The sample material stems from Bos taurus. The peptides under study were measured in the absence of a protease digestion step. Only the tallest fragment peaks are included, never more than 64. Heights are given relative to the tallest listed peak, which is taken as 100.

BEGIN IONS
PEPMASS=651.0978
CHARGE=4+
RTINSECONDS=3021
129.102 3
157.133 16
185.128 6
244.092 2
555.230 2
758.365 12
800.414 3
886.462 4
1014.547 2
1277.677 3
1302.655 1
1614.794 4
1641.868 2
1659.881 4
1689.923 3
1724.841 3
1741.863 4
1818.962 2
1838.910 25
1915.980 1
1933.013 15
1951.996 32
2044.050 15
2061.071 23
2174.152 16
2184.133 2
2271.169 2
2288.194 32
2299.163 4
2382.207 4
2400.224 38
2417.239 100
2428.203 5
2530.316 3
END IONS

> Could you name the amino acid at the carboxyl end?
Glutamate (E).

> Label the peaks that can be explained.
y6 = 758.365 | y7 +K = 886.462 | y8 +K = 1014.547 | y13 = 1689.923 | y14 +E = 1818.962 | y15 +N = 1933.013 | y16 +Q = 2061.071 | y17 +I = 2174.152 | y18 +N = 2288.194 | y19 +E = 2417.239 | y20 +I = 2530.316 | b2 +AI = 185.128 | y15-17 = 1915.980 | y16-17 = 2044.050 | y18-17 = 2271.169 | y19-17 = 2400.224 | a2 = 157.133 | EN internal = 244.092

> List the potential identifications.
AIENIQNEWKVYVKKPLDREE
Confidence: confident, 99%

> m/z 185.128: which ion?
m/z 185.128 is b2: the first 2 residues (AI), charge 1+.

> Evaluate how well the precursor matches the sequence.
Theoretical m/z = 651.0972, thus error = +0.9 ppm.